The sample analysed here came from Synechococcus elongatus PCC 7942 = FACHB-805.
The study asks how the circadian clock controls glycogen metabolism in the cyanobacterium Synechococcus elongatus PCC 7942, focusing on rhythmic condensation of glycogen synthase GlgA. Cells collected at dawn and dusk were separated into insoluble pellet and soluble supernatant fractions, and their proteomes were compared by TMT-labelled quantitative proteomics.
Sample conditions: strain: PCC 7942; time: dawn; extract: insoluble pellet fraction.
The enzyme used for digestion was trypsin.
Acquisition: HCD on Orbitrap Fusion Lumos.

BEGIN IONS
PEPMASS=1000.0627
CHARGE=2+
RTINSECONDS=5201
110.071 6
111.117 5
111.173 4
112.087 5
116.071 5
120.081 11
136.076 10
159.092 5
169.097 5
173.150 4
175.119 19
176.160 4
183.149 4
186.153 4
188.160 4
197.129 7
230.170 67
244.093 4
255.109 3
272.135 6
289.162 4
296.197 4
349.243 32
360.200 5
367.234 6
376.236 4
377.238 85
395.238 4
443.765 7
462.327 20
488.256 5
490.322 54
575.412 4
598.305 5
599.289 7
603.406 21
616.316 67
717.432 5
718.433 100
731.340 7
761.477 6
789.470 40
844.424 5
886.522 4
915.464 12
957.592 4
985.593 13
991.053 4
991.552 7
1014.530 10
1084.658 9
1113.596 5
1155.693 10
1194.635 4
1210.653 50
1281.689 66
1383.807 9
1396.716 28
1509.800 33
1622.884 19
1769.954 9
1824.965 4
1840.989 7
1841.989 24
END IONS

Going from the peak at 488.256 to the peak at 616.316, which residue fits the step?
Peak-to-peak difference 128.060; matches glutamine (Q), residue mass 128.059.

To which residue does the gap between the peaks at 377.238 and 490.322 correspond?
Taking the difference yields 113.084, in agreement with leucine or isoleucine (L/I), residue mass 113.084.

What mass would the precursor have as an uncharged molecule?
Result 1998.111 Da; calc: (m/z − 1.00728) × 2.

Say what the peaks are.
175.12 y1 +R
289.16 y2 +N
360.20 y3 +A
488.26 y4 +Q
616.32 y5 +Q
731.34 y6 +D
844.42 y7 +I
915.46 y8 +A
1014.53 y9 +V
1113.60 y10 +V
1210.65 y11 +P
1281.69 y12 +A
1396.72 y13 +D
1509.80 y14 +L
1622.88 y15 +I
377.24 b1 +(tmt)-F
490.32 b2 +I
603.41 b3 +L
718.43 b4 +D
789.47 b5 +A
886.52 b6 +P
985.59 b7 +V
1084.66 b8 +V
1155.69 b9 +A
1383.81 b11 +ID
272.14 y2-17
599.29 y5-17
349.24 a1
462.33 a2
575.41 a3
761.48 a5
957.59 a7
991.05 prec-18(2+)
991.55 prec-17(2+)
169.10 internal AP
197.13 internal PV
244.09 internal DQ
296.20 internal PVV
367.23 internal APVV
112.09 imm R-17
120.08 imm F
230.17 cleaved tag

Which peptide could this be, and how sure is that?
{"(tmt)-FILDAPVVAIDQQANR": "99%"}